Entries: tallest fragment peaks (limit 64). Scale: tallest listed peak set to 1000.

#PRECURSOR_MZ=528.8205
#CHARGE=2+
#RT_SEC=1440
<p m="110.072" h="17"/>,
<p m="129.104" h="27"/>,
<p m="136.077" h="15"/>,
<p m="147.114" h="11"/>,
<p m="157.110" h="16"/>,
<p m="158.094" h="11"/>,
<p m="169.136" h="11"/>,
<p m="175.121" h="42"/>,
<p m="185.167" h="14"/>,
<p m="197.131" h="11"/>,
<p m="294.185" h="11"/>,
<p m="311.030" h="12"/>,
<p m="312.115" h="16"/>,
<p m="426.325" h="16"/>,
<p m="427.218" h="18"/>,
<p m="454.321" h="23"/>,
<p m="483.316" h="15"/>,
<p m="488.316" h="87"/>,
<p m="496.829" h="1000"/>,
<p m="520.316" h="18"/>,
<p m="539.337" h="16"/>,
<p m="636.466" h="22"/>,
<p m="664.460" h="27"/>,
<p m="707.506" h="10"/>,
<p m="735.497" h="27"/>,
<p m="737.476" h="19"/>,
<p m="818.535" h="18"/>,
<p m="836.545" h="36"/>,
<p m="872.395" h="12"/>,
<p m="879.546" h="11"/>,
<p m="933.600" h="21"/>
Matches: {"RVVVPIAM[Oxidation]R": 0.90}
Monoisotopic mass: 1055.6274 Da | Matched intensity: 10% | Cleavages seen: 4 of 8 | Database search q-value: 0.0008 | Source protein: Large ribosomal subunit protein uL13 (RpL13A, Q9VNE9) | Taxon: Drosophila melanogaster | Measured neutral mass: 1055.626 Da
Explained peaks: y1-H2O at 157.110; y1-NH3 at 158.094; y1 at 175.121; b4 at 454.321; precursor-NH3^2 at 520.316; b6 at 664.460; b7 at 735.497

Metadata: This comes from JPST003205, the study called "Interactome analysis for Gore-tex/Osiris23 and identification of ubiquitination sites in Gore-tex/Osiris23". Sample: Drosophila melanogaster. The sample: strain: Schneider 2 (S2) cells; material: cultured cells; medium: Sf-900II serum-free medium. enzyme=trypsin.